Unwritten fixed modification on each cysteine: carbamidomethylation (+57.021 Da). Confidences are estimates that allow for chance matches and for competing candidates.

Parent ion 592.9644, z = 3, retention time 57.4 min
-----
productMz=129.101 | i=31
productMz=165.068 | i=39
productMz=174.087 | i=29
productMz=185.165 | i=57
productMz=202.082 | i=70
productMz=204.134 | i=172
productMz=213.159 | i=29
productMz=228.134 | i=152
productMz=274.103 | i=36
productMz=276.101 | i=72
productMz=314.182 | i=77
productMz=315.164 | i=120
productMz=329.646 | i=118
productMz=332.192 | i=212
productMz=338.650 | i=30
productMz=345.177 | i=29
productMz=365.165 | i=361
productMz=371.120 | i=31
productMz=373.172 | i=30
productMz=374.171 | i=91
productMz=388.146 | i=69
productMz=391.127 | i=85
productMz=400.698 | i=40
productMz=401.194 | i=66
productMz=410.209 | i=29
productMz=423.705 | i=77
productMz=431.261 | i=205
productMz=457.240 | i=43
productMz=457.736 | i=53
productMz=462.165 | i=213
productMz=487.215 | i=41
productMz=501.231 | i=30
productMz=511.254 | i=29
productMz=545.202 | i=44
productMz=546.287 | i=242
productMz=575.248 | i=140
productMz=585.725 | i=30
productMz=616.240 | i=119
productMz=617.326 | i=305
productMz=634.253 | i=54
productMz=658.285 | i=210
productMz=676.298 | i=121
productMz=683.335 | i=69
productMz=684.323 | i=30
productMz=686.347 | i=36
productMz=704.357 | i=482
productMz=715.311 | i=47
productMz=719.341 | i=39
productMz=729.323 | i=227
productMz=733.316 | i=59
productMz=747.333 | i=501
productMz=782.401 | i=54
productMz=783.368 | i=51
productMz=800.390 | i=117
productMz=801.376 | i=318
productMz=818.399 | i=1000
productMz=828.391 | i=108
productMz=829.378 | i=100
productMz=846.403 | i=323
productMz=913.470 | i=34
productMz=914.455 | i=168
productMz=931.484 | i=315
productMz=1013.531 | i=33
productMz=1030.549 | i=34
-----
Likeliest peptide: M(+15.99)QDAITAVINSADVQGK
Assignment confidence: 99%
Not ruled out: none
Mods: oxidation on M1
Matched intensity: 84%
Backbone bonds with an ion: 14 of 16
Source protein: Allophycocyanin beta chain (apcB, Q01952)
Organism: Synechocystis sp.
Fragment matches: y8 = 818.399; b7 = 747.333; y7 = 704.357; b8 = 846.403; y8-NH3 = 801.376; y9 = 931.484; y6 = 617.326; y5 = 546.287; b7-H2O = 729.323; b4 = 462.165; y3 = 332.192; b6-H2O = 658.285; y4 = 431.261; y2 = 204.134; y9-NH3 = 914.455; internal IN = 228.134; b5 = 575.248; b6 = 676.298; y3-NH3 = 315.164; y8-H2O = 800.390; b8-H2O = 828.391; b8-NH3 = 829.378; b3 = 391.127; y3-H2O = 314.182; b2 = 276.101; internal NS = 202.082; internal NSAD = 388.146; b7-CH4SO = 683.335; y8-NH3++ = 401.194; internal VI-CO = 185.165; b8-CH4SO = 782.401; y9-NH3++ = 457.736; y9-H2O++ = 457.240; y8-H2O++ = 400.698; a7 = 719.341; y7-H2O = 686.347; internal SAD = 274.103; y10 = 1030.549; y9-H2O = 913.470; y10-NH3 = 1013.531; y1-H2O = 129.101; internal SADV = 373.172; b5-CH4SO = 511.254; internal NS-CO = 174.087; internal VI = 213.159

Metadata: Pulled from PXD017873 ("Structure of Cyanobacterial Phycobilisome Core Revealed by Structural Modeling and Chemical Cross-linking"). Sample organism: Synechocystis sp. PCC 6803 substr. GT-S. Peptides were generated by digestion with trypsin. The mass spectrometer used for acquisition was Q Exactive HF.